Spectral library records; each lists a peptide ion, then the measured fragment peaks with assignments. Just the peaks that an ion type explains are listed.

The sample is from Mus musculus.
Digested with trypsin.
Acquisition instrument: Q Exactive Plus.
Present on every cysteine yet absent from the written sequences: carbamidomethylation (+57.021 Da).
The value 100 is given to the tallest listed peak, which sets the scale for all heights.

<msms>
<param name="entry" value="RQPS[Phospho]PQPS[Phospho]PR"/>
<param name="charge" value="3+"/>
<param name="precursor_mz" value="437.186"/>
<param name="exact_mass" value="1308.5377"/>
<MZ>157.109 175.119 268.616 272.173 274.651 285.167 451.244</MZ>
<intensity>5 9 36 100 80 97 68</intensity>
<label>"y1-H2O" "y1" "y4^2" "y2" "b5-H3PO4^2" "b2" "b4-H3PO4"</label>
</msms>
Confidence: confident, 99%